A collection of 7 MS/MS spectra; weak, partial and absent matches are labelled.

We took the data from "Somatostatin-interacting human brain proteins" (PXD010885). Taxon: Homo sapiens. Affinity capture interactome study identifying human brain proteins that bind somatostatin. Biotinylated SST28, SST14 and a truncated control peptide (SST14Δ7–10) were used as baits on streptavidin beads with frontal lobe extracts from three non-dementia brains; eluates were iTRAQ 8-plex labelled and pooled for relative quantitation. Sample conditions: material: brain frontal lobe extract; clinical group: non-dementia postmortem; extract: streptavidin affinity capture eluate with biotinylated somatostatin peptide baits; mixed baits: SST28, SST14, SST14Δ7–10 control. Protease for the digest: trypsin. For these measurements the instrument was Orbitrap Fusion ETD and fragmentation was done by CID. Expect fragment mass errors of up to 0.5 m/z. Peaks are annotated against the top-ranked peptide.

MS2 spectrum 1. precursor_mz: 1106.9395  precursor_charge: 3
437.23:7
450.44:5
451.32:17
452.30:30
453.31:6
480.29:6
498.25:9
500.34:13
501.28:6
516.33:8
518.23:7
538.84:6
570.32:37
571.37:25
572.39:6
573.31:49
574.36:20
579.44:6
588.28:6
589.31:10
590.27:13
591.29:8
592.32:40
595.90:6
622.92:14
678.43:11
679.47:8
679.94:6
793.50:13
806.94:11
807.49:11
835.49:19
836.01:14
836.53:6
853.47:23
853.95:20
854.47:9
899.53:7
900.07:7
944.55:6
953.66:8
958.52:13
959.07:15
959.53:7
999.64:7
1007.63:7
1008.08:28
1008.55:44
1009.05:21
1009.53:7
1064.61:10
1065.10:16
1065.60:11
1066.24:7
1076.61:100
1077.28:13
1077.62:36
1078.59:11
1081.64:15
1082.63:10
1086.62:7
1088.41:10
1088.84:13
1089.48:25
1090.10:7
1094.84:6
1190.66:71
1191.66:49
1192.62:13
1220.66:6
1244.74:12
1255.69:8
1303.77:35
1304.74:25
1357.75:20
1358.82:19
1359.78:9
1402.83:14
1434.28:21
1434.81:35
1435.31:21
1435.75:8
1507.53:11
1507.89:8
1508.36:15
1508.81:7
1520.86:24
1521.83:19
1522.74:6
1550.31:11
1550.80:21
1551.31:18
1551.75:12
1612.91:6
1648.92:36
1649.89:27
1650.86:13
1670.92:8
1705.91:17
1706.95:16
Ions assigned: y(1) = 451.32 | b(1) = 452.30 | b(1) isotope = 453.31 | y(6)^2 = 538.84 | y(7)^2 = 595.90 | y(3) = 678.43 | y(4) = 793.50 | y(11)^2 = 806.94 | y(12)^2 = 835.49 | b(11)^2 = 853.95 | y(13)^2 = 900.07 | b(5) = 953.66 | b(13)^2 = 959.07 | b(14)-H2O^2 = 999.64 | b(14)^2 = 1008.55 | b(6)-NH3 = 1064.61 | b(15)^2 = 1065.10 | y(6) = 1076.61 | b(6) = 1081.64 | b(6) isotope = 1082.63 | y(7) = 1190.66 | y(7) isotope = 1191.66 | b(7) = 1244.74 | y(8) = 1303.77 | y(8) isotope = 1304.74 | b(8) = 1357.75 | b(8) isotope = 1358.82 | y(9) = 1402.83 | y(21)^2 = 1434.28 | b(9) = 1520.86 | b(9) isotope = 1521.83 | y(11) = 1612.91
Candidate: [iTRAQ8plex]-FPQYLQYLYQ[Deamidated]GPIVLNPWDQVK[iTRAQ8plex]
Certainty: 50%
Next best: [iTRAQ8plex]-FPQYLQYLYQGPIVLNPWDQVK[iTRAQ8plex] selected as M+1 (confidence 35%)
Deamidation and a 13C precursor both add about 1 Da.

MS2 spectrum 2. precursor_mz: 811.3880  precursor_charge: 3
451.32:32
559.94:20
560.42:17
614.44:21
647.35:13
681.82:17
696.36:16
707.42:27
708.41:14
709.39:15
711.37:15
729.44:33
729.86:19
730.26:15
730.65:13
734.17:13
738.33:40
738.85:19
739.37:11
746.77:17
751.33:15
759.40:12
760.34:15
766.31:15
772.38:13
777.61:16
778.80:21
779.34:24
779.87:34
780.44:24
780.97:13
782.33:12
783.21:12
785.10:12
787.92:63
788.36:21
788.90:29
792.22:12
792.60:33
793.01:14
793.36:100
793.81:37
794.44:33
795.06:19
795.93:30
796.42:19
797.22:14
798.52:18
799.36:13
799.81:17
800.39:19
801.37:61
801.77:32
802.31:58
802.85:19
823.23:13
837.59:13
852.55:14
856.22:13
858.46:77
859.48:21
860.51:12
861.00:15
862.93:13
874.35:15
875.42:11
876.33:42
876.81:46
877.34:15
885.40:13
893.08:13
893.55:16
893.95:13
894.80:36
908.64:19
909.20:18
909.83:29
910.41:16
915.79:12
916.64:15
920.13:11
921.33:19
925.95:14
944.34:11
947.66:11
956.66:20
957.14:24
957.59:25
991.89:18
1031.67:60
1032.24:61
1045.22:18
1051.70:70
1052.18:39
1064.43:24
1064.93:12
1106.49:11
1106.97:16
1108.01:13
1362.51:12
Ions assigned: y(1) = 451.32 | b(10)^2 = 560.42 | y(2) = 614.44 | b(6) = 647.35 | b(12)^2 = 681.82 | y(3) = 729.44 | b(13)^2 = 738.33 | b(7) = 760.34 | y(10)^2 = 779.87 | b(14)^2 = 787.92 | b(15)^2 = 852.55 | y(4) = 858.46 | y(4) isotope = 859.48 | b(8) = 874.35 | b(8) isotope = 875.42 | y(12)^2 = 893.55 | y(5) = 957.59 | b(12) = 1362.51
Candidate: TSQNSELNNMQDLVEDYK[iTRAQ8plex]
Certainty: 90%

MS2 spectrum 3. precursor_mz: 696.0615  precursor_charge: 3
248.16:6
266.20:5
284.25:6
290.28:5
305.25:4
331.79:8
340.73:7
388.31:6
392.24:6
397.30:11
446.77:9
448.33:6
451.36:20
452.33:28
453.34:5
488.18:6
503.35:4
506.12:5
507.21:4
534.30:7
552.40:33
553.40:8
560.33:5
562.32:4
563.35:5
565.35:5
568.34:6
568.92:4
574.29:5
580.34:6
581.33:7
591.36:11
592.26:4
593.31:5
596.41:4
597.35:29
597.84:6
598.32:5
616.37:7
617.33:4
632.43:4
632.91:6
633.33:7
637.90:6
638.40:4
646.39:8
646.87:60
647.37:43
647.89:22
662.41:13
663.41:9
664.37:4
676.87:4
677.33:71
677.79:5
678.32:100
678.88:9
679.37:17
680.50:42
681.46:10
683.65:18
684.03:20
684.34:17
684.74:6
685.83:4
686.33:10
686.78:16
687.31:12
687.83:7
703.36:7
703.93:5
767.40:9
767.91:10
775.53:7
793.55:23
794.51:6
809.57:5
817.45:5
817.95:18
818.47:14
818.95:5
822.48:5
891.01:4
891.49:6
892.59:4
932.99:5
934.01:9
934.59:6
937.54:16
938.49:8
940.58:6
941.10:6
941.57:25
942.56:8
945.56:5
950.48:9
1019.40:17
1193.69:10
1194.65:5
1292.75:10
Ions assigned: y(1) = 451.36 | b(1) = 452.33 | b(1) isotope = 453.34 | y(2) = 552.40 | y(2) isotope = 553.40 | b(2) = 565.35 | y(7)^2 = 568.92 | b(7)^2 = 597.35 | y(8)^2 = 632.91 | b(8)^2 = 646.87 | b(10)^2 = 767.91 | y(11)^2 = 817.95 | b(4) = 822.48 | b(5) = 950.48 | b(7) = 1193.69 | b(7) isotope = 1194.65 | b(8) = 1292.75
Candidate: [iTRAQ8plex]-FLEQQN[Deamidated]QVLETK[iTRAQ8plex]
Certainty: 45%
Next best: [iTRAQ8plex]-FLEQQNQ[Deamidated]VLETK[iTRAQ8plex] (confidence 40%); [iTRAQ8plex]-FLEQQ[Deamidated]NQVLETK[iTRAQ8plex] (confidence 10%)
The doubt is over which residue is modified.

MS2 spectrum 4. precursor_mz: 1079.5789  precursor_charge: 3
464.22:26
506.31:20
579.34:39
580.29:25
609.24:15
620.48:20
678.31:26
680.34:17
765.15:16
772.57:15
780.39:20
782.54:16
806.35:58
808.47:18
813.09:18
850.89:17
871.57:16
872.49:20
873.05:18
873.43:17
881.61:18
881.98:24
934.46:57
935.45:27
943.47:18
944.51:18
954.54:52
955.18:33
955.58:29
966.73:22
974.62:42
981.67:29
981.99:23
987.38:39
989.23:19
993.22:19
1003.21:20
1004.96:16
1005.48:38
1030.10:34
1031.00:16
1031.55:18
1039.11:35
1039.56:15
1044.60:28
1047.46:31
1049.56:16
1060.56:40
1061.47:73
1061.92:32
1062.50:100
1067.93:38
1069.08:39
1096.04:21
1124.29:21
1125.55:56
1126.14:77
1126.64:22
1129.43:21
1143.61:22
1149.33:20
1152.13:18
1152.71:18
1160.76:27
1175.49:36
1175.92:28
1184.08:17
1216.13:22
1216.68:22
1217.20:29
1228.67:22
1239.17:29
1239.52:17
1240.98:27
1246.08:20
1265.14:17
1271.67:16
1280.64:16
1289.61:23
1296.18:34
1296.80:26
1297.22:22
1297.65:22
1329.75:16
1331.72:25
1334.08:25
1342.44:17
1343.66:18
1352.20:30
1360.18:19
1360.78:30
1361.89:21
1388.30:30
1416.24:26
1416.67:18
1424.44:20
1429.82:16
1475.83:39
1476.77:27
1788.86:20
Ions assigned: y(4) = 464.22 | y(5) = 579.34 | y(6) = 678.31 | y(7) = 806.35 | b(12)^2 = 881.61 | y(8) = 934.46 | y(8) isotope = 935.45 | y(13)^2 = 954.54 | b(13)^2 = 974.62 | b(8) = 987.38 | y(14)^2 = 1005.48 | b(14)-H2O^2 = 1030.10 | b(14)^2 = 1039.11 | y(9) = 1047.46 | y(15)^2 = 1069.08 | b(15)^2 = 1096.04 | y(16)^2 = 1125.55 | b(16)^2 = 1152.13 | y(10) = 1160.76 | y(17)^2 = 1175.49 | b(17)^2 = 1216.13 | b(10) = 1228.67 | y(18)^2 = 1239.17 | b(18)^2 = 1280.64 | y(11) = 1289.61 | y(19)^2 = 1296.18 | b(11) or b(19)^2 = 1329.75 | y(20)^2 = 1360.18 | y(21)^2 = 1424.44 | y(12) = 1475.83 | y(12) isotope = 1476.77
Candidate: FLEQQNQVLQTK[iTRAQ8plex]WELLQQVDTSTR
Certainty: 99%

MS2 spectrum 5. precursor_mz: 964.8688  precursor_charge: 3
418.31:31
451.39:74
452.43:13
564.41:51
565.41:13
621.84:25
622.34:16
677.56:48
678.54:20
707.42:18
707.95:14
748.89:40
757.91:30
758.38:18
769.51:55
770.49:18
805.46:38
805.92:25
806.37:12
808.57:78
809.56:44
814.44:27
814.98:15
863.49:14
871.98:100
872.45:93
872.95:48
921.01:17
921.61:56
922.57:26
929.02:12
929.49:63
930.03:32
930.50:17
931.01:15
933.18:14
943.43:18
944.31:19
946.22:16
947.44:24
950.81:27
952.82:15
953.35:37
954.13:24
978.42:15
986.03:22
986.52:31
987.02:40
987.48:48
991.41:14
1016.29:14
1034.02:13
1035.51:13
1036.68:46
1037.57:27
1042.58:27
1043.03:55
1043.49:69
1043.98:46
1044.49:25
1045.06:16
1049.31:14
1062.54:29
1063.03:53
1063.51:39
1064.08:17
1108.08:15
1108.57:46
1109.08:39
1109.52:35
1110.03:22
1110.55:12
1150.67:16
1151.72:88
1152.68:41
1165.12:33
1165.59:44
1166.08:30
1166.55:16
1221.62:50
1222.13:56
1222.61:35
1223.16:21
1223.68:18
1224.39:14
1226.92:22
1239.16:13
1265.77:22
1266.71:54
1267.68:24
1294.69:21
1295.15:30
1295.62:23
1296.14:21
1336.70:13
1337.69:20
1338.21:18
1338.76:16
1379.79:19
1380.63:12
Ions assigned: b(1) = 418.31 | y(1) = 451.39 | y(1) isotope = 452.43 | y(2) = 564.41 | y(2) isotope = 565.41 | b(8)^2 = 621.84 | y(3) = 677.56 | y(3) isotope = 678.54 | b(10)^2 = 707.42 | b(11)^2 = 757.91 | b(4) = 769.51 | b(4) isotope = 770.49 | y(4) = 808.57 | y(4) isotope = 809.56 | b(12)^2 = 814.44 | b(13)^2 = 871.98 | y(5) = 921.61 | y(5) isotope = 922.57 | b(14)^2 = 929.02 | b(15)^2 = 986.52 | y(6) = 1036.68 | y(6) isotope = 1037.57 | b(16)^2 = 1043.49 | y(16)^2 = 1063.03 | b(17)^2 = 1108.57 | y(7) = 1150.67 | b(18)^2 = 1165.59 | b(19)^2 = 1222.13 | y(8) = 1265.77
Candidate: [iTRAQ8plex]-IITHPNFN[Deamidated]GNTLDNDIMLIK[iTRAQ8plex]
Certainty: 85%
Next best: [iTRAQ8plex]-IITHPN[Deamidated]FNGNTLDNDIMLIK[iTRAQ8plex] (confidence 10%); [iTRAQ8plex]-IITHPNFNGN[Deamidated]TLDNDIMLIK[iTRAQ8plex] (confidence 5%)
The doubt is over which residue is modified.

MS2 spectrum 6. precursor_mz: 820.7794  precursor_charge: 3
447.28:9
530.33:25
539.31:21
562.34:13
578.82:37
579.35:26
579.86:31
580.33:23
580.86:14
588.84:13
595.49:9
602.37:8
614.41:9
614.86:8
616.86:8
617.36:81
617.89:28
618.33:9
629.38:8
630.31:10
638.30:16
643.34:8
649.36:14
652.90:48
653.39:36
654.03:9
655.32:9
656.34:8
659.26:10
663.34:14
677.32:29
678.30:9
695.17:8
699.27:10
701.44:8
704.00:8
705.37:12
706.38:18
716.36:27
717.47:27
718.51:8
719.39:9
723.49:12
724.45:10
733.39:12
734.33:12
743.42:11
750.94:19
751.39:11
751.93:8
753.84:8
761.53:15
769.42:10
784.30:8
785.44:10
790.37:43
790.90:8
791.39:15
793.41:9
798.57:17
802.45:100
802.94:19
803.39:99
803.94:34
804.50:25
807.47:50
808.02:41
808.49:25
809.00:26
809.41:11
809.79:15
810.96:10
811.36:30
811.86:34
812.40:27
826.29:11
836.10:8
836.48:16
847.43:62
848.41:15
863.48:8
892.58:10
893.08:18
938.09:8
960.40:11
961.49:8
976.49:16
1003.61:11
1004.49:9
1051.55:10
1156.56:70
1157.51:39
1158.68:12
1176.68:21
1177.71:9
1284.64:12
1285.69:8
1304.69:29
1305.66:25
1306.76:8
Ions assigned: y(5) = 447.28 | y(11)^2 = 530.33 | y(6) = 562.34 | y(12)^2 = 578.82 | y(13)^2 = 614.41 | y(7)-H2O = 659.26 | y(7) = 677.32 | y(7) isotope = 678.30 | b(11)^2 = 701.44 | b(12)^2 = 750.94 | y(8) = 790.37 | b(13)^2 = 807.47 | b(14)^2 = 836.10 | y(9) = 847.43 | y(9) isotope = 848.41 | b(5) = 863.48 | b(15)^2 = 892.58 | y(10) = 960.40 | y(10) isotope = 961.49 | b(6) = 976.49 | y(12) = 1156.56 | y(12) isotope = 1157.51 | b(8) = 1176.68 | b(8) isotope = 1177.71 | y(14) = 1284.64 | y(14) isotope = 1285.69 | b(10) = 1304.69 | b(10) isotope = 1305.66
Candidate: [iTRAQ8plex]-IMDQAITVGAPVIGLN[Deamidated]DSGGAR
Certainty: 98%

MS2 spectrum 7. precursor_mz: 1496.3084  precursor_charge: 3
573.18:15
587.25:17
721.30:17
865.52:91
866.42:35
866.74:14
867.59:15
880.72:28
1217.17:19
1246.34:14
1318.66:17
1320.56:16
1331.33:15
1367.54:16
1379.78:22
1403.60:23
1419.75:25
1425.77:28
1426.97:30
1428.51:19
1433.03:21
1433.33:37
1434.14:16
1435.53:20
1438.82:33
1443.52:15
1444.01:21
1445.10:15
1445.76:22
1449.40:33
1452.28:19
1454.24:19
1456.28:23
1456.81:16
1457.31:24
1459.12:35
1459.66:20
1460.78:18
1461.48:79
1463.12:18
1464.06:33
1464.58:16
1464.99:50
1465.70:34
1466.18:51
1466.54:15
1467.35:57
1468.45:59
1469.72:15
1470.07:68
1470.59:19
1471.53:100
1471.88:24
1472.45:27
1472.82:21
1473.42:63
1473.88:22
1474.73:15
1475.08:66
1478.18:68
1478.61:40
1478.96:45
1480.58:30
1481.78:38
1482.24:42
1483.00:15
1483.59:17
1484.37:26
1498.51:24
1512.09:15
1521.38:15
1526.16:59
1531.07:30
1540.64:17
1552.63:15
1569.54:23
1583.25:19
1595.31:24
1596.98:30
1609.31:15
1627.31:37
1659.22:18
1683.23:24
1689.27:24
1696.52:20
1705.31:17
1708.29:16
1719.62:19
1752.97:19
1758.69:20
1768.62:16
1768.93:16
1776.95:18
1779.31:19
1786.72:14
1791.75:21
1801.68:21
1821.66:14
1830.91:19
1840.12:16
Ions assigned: none
Candidate: not identified